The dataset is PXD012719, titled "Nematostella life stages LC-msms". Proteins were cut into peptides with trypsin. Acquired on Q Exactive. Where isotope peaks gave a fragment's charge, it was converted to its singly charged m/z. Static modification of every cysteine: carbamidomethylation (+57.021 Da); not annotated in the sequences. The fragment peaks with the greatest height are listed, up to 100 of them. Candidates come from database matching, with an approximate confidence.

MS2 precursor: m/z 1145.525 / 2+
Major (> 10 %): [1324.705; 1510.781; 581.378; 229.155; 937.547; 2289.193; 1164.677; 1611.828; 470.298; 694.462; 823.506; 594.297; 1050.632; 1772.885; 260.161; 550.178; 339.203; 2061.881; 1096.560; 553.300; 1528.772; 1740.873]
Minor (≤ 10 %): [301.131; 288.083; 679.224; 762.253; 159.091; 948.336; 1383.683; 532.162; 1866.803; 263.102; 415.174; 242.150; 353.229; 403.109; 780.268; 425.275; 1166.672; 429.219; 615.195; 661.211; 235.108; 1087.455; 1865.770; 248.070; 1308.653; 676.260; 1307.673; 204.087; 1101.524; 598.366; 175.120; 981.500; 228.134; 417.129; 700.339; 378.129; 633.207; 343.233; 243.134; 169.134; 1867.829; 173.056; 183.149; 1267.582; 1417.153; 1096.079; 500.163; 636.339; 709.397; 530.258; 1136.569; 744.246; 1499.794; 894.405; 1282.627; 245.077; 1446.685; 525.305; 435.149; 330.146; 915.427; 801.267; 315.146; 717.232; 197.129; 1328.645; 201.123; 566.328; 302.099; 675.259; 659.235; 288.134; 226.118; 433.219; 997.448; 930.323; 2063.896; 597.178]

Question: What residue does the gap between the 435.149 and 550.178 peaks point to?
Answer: The interval measures 115.029 and matches aspartate (D), residue mass 115.027.

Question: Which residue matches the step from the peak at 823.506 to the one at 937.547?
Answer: gap=114.041; residue=asparagine (N); residue mass=114.043

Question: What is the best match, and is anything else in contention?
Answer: FDDGDETWCNLNEIRPVPL (confidence 99%)

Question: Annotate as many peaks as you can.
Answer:
m/z 159.091: imm(W)
m/z 169.134: PV-CO internal
m/z 173.056: DG internal
m/z 197.129: PV internal
m/z 228.134: NL internal
m/z 229.155: y2+
m/z 235.108: a2+
m/z 243.134: EI internal
m/z 245.077: DE internal
m/z 263.102: b2+
m/z 288.083: DDG internal
m/z 288.134: TW internal
m/z 302.099: GDE internal
m/z 353.229: RPV internal
m/z 378.129: b3+
m/z 403.109: DDGD internal
m/z 417.129: DGDE internal
m/z 425.275: y4+
m/z 435.149: b4+
m/z 532.162: b5-H2O+
m/z 550.178: b5+
m/z 581.378: y5+
m/z 661.211: b6-H2O+
m/z 679.224: b6+
m/z 694.462: y6+
m/z 762.253: b7-H2O+
m/z 780.268: b7+
m/z 823.506: y7+
m/z 937.547: y8+
m/z 948.336: b8-H2O+
m/z 1050.632: y9+
m/z 1164.677: y10+
m/z 1307.673: y11-NH3+
m/z 1324.705: y11+
m/z 1510.781: y12+
m/z 1611.828: y13+
m/z 1740.873: y14+
m/z 1865.770: b15+
m/z 2061.881: b17+

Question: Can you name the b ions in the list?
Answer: b2, b3, b4, b5, b6, b7, b15 and b17.

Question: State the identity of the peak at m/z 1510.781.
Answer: The peak at m/z 1510.781 belongs to y12+, i.e. the last 12 residues (WCNLNEIRPVPL), charge 1+.